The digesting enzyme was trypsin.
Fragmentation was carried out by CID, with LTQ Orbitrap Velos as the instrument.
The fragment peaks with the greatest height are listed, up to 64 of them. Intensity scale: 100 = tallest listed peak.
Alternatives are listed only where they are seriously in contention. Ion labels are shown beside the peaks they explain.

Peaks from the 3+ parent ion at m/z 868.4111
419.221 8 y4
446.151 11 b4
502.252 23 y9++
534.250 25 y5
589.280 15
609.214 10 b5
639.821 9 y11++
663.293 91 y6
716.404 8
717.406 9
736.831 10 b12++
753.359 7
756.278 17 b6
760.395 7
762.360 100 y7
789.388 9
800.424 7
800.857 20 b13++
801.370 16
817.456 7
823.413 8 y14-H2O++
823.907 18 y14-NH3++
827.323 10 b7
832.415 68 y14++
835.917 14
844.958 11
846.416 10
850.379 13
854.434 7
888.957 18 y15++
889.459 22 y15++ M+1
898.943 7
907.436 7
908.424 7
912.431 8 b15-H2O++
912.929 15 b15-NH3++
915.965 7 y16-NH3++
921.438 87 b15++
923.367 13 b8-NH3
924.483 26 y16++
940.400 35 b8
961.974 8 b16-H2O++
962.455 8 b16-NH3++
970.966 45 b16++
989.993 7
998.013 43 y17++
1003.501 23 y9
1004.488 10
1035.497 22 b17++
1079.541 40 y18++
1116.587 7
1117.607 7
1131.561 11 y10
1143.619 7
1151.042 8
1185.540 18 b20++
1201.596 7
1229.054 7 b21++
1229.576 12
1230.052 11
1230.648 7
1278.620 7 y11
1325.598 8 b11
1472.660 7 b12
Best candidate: DSNEYFAIKEQFQQLVEDNASK
Estimated probability: 99%
Other contenders: none
Modified residues: none
Monoisotopic mass: 2602.2187 Da
Matched intensity: 79%
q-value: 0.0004